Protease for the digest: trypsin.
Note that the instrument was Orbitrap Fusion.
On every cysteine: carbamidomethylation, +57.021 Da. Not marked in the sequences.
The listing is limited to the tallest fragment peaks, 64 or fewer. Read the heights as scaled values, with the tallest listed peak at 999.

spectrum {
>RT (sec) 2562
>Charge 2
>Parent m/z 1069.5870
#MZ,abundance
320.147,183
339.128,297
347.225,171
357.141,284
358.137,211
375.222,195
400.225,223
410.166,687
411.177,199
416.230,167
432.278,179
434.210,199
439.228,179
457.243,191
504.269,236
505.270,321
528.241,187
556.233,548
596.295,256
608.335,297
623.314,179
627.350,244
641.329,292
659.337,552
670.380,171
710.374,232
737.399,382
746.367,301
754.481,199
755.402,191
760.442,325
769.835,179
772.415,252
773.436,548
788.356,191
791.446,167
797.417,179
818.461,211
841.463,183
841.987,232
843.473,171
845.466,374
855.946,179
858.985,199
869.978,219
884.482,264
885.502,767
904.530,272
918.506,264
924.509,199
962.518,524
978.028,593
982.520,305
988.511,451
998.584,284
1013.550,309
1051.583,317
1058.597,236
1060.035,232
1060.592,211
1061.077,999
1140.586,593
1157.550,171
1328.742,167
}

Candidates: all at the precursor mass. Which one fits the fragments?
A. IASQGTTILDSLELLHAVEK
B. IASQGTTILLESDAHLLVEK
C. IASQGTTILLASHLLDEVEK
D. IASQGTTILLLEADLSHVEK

C fits best. Count of matched b and y ions: 9 for A, 12 for B, 15 for C and 11 for D.

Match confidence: 0.99
Assignments:
* 375.222 = y3
* 400.225 = b4
* 439.228 = b5-H2O
* 457.243 = b5
* 504.269 = y4
* 627.350 = y11++
* 641.329 = b7-H2O
* 659.337 = b7
* 755.402 = b8-NH3
* 760.442 = b15++
* 772.415 = b8
* 841.463 = y15++
* 845.466 = y7
* 869.978 = y16++
* 885.502 = b9
* 982.520 = y8
* 998.584 = b10
* 1060.592 = prec-H2O++
* 1061.077 = prec-NH3++
* 1140.586 = y10